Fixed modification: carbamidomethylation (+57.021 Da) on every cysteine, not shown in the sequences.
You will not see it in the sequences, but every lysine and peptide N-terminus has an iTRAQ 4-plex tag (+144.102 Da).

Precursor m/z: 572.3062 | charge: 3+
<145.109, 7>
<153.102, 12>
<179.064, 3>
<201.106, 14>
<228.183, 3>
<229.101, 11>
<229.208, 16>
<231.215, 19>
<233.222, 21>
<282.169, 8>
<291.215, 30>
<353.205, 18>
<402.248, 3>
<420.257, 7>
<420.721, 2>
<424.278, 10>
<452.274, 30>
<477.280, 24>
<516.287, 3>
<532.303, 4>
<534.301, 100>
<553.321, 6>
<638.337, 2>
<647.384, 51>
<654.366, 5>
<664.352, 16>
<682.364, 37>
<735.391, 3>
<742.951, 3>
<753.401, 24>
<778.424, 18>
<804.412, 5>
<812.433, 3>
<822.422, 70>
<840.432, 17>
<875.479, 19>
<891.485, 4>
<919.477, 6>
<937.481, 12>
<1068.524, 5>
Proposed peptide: HAVTEASPMLGGEK - 99%
Modified residues: only the fixed ones | Theoretical neutral mass: 1713.8963 Da | Precursor error: +0.3 ppm | Share of listed intensity explained: 86% | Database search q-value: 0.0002 | Observed mass: 1713.897 Da | Residues the ladder does not order: none
Annotated peaks:
* 291.215 = y1+
* 420.257 = y2+
* 477.280 = y3+
* 534.301 = y4+
* 647.384 = y5+
* 778.424 = y6+
* 875.479 = y7+
* 282.169 = b1+
* 353.205 = b2+
* 452.274 = b3+
* 553.321 = b4+
* 682.364 = b5+
* 753.401 = b6+
* 840.432 = b7+
* 420.721 = b7++
* 937.481 = b8+
* 1068.524 = b9+
* 402.248 = y2-H2O+
* 516.287 = y4-H2O+
* 664.352 = b5-H2O+
* 735.391 = b6-H2O+
* 822.422 = b7-H2O+
* 919.477 = b8-H2O+
* 424.278 = a3+
* 654.366 = a5+
* 812.433 = a7+
* 201.106 = int. PM-CO
* 229.101 = int. PM
* 145.109 = cleaved tag

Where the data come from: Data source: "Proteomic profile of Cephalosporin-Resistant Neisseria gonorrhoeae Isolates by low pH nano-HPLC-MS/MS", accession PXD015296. The material is from Neisseria gonorrhoeae. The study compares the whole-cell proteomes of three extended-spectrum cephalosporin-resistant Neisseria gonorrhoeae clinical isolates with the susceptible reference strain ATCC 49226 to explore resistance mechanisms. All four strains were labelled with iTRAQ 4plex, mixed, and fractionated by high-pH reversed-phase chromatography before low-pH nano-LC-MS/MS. Proteolysis: trypsin. The data come from Q Exactive.